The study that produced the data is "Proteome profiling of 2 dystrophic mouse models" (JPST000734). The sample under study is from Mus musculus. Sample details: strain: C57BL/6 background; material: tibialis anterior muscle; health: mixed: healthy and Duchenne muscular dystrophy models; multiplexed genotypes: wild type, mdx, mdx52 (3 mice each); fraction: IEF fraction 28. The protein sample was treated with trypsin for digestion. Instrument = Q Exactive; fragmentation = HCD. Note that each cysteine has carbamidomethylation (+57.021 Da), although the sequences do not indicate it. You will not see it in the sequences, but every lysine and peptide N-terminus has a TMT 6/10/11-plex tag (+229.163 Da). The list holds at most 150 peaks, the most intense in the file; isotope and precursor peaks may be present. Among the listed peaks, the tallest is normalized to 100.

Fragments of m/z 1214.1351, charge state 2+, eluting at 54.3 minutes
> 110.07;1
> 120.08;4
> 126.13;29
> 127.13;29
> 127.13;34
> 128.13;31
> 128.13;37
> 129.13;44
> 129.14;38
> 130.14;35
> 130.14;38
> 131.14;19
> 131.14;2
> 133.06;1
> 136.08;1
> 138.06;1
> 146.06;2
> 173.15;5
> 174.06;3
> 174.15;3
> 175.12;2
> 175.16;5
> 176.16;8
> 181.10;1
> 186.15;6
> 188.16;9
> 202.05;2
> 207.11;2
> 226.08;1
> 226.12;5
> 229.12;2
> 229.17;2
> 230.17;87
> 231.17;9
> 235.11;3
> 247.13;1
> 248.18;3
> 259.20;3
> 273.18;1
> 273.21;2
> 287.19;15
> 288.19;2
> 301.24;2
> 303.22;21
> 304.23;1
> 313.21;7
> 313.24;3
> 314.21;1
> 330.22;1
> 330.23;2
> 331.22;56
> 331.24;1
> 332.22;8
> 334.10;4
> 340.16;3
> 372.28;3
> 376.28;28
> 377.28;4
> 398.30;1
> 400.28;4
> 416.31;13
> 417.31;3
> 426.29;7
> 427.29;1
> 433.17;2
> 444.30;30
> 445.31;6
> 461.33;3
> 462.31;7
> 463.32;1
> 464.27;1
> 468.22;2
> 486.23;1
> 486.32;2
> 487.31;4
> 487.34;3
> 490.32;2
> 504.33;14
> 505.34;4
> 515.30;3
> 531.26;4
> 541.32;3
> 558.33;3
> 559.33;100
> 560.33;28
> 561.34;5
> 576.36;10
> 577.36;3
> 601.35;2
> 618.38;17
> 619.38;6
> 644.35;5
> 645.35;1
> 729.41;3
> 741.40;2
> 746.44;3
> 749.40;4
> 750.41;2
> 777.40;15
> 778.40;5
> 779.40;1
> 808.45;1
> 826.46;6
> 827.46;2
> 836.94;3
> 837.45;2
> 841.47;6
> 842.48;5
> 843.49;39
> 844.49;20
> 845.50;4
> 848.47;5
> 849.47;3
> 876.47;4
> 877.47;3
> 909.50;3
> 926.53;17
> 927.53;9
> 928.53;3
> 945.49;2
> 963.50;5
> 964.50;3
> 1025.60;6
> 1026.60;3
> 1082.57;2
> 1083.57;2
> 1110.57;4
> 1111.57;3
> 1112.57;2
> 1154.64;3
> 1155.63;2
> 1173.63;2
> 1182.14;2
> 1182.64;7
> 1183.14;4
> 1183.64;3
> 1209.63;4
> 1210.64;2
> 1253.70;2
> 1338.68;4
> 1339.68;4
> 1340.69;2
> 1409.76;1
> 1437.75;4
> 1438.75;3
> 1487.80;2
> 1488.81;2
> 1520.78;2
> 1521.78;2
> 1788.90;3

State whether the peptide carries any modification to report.
Yes, it is modified: dioxidation on W4 and oxidation on M11.

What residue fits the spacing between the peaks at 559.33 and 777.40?
Peak-to-peak difference 218.07; matches tryptophan (W) with dioxidation, residue mass 218.07.

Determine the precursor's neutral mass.
Applying (m/z − 1.00728) × 2 yields 2426.256 Da.

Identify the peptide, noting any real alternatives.
TIDW[+31.9898]VSFVEVM[+15.9949]PQNQK [probable, 90%]

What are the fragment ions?
120.08 imm(F), 126.13 tag reporter, 127.13 tag reporter, 127.13 tag reporter, 128.13 tag reporter, 128.13 tag reporter, 129.13 tag reporter, 129.14 tag reporter, 130.14 tag reporter, 130.14 tag reporter, 131.14 tag reporter, 131.14 tag reporter, 207.11 internal SF-CO, 226.12 internal PQ, 229.12 internal ID, 230.17 tag ion, 231.17 tag ion iso1, 235.11 internal SF, 303.22 a1, 304.23 a1 iso1, 331.22 b1, 332.22 b1 iso1, 334.10 internal DW[+31.9898], 340.16 internal PQN, 376.28 y1, 377.28 y1 iso1, 416.31 a2, 417.31 a2 iso1, 426.29 b2-H2O, 427.29 b2-H2O iso1, 433.17 internal DW[+31.9898]V, 444.30 b2, 445.31 b2 iso1, 468.22 internal PQNQ, 486.32 y2-H2O, 487.31 y2-NH3, 504.33 y2, 505.34 y2 iso1, 541.32 b3-H2O, 559.33 b3, 560.33 b3 iso1, 561.34 b3 iso2, 601.35 y3-NH3, 618.38 y3, 619.38 y3 iso1, 729.41 y4-NH3, 746.44 y4, 749.40 a4, 750.41 a4 iso1, 777.40 b4, 778.40 b4 iso1, 779.40 b4 iso2, 826.46 y5-NH3, 827.46 y5-NH3 iso1, 843.49 y5, 844.49 y5 iso1, 845.50 y5 iso2, 848.47 a5, 849.47 a5 iso1, 876.47 b5, 877.47 b5 iso1, 926.53 y6-CH4SO, 927.53 y6-CH4SO iso1, 928.53 y6-CH4SO iso2, 945.49 b6-H2O, 963.50 b6, 964.50 b6 iso1, 1025.60 y7-CH4SO, 1026.60 y7-CH4SO iso1, 1082.57 a7, 1083.57 a7 iso1, 1110.57 b7, 1111.57 b7 iso1, 1112.57 b7 iso2, 1154.64 y8-CH4SO, 1155.63 y8-CH4SO iso1, 1182.14 prec-CH4SO^2, 1209.63 b8, 1210.64 b8 iso1, 1253.70 y9-CH4SO, 1338.68 b9, 1339.68 b9 iso1, 1340.69 b9 iso2, 1409.76 a10, 1437.75 b10, 1438.75 b10 iso1, 1487.80 y11-CH4SO, 1488.81 y11-CH4SO iso1, 1520.78 b11-CH4SO, 1521.78 b11-CH4SO iso1

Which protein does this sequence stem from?
ATP synthase peripheral stalk subunit d, mitochondrial (Atp5pd, Q9DCX2), residues 10 to 25.

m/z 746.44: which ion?
m/z 746.44 represents y4, namely the last 4 residues (QNQK), charge 1+.